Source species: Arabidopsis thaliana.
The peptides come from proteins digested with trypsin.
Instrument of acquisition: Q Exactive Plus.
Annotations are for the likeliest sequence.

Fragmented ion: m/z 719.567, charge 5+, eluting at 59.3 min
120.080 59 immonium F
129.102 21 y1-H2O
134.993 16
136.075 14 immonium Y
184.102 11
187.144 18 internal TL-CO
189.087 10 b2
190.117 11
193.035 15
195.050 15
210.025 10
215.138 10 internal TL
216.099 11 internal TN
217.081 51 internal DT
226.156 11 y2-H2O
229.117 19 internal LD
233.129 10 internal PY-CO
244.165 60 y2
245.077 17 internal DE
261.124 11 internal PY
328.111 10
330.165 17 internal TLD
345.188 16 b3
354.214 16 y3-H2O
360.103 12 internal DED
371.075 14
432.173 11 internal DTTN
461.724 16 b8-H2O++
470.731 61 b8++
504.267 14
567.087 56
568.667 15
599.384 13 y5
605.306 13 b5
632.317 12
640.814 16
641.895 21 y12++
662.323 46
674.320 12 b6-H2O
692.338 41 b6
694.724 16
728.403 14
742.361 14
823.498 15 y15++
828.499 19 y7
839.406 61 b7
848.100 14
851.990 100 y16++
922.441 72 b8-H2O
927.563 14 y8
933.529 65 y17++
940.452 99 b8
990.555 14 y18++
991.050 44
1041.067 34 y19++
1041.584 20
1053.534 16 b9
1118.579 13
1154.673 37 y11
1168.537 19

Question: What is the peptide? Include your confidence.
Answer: STRPYSFTLDEDTTNYGTYVKGGIVTQVKQPK, 99%

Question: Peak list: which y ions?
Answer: y2, y5, y7, y8, y11, y12, y15, y16, y17, y18 and y19.

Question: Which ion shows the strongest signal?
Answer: mz=851.990; ion=y16++; description=the last 16 residues (GTYVKGGIVTQVKQPK), charge 2+

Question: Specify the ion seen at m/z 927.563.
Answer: m/z 927.563: y8, the last 8 residues (VTQVKQPK), charge 1+.